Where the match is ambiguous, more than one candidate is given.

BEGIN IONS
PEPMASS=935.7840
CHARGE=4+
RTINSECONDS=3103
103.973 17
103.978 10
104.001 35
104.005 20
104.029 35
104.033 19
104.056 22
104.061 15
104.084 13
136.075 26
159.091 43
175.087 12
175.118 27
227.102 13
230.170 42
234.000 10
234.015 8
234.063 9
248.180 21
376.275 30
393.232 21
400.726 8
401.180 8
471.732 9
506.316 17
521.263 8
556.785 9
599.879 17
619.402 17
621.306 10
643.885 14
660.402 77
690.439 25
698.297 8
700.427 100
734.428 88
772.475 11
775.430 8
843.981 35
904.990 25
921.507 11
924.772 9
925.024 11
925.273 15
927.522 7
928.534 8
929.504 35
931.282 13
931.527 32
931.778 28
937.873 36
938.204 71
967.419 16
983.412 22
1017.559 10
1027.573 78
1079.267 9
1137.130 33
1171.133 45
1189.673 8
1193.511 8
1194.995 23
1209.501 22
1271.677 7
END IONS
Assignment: (+229.16)-YILAPVGVRPGDTLLSGDTADIK(+229.16)PGN(+0.98)ALTLSR
Match confidence: 90%
Next best: -
Mods: a TMT 6/10/11-plex tag on the N-terminus, a TMT 6/10/11-plex tag on K23 and deamidation on N26 | Theoretical neutral mass: 3739.0926 Da | Precursor error: +3.8 ppm | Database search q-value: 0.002 | Organism: Oceanidesulfovibrio marinus | Order taken from the database: P5-R9, P10-D12, T13-D18, T19-D21, P24-G25, A27-S31
Ions assigned: imm Y (136.075) | y1 (175.118) | whole tag (230.170) | b1 (393.232) | b2 (506.316) | b9^2 (599.879) | b3 (619.402) | y10^2 (643.885) | y6 (660.402) | b4 (690.439) | y11^2 (700.427) | b12^2 (734.428) | y7 (775.430) | y14^2 (843.981) | y9 (929.504) | p-H2O^4 (931.282) | p-NH3^4 (931.527) | p-NH3^4 iso1 (931.778) | b23^3 (937.873) | b23^3 iso1 (938.204) | y28^3 (1017.559) | b18^2 (1027.573) | y20^2 (1137.130) | b21^2 (1171.133) | y23^2 (1271.677)

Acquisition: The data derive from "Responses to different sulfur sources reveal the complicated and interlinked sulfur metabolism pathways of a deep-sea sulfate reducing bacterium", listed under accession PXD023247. The biological material was derived from Oceanidesulfovibrio marinus. Sample conditions: run type: fraction series; strain: CS1; material: cells. The peptides come from proteins digested with trypsin. Tandem mass spectra were obtained on Q Exactive Plus by means of HCD fragmentation.